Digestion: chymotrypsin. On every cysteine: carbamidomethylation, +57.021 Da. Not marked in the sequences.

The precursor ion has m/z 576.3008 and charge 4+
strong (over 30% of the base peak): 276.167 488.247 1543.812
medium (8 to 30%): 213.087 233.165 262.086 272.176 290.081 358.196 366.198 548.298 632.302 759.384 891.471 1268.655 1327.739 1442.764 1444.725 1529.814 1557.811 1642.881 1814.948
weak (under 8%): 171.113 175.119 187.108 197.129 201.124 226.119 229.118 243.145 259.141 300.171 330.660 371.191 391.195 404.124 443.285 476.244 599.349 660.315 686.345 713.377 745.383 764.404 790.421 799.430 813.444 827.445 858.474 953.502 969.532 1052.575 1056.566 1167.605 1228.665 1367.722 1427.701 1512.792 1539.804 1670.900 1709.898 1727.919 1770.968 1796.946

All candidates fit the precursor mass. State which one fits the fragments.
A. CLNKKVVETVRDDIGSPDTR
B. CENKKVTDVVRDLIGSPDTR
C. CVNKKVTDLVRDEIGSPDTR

CENKKVTDVVRDLIGSPDTR, labeled B.

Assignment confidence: high
Peaks accounted for:
175.119 → y(1)+
276.167 → y(2)+
391.195 → y(3)+
488.247 → y(4)+
632.302 → y(6)+
745.383 → y(7)+
858.474 → y(8)+
1228.665 → y(11)+
1327.739 → y(12)+
1442.764 → y(13)+
1543.812 → y(14)+
1642.881 → y(15)+
548.298 → y(15)+++
1770.968 → y(16)+
290.081 → b(2)+
404.124 → b(3)+
660.315 → b(5)+
330.660 → b(5)++
759.384 → b(6)+
1444.725 → b(12)+
1557.811 → b(13)+
1670.900 → b(14)+
1727.919 → b(15)+
1814.948 → b(16)+
259.141 → y(2)-NH3+
713.377 → y(13)-NH3++
371.191 → b(6)-H2O++
1427.701 → b(12)-NH3+
1539.804 → b(13)-H2O+
827.445 → b(14)-NH3++
1709.898 → b(15)-H2O+
1796.946 → b(16)-H2O+
262.086 → a(2)+
1529.814 → a(13)+
171.113 → IG internal
201.124 → VT internal
213.087 → PD internal
229.118 → DL internal
243.145 → NK internal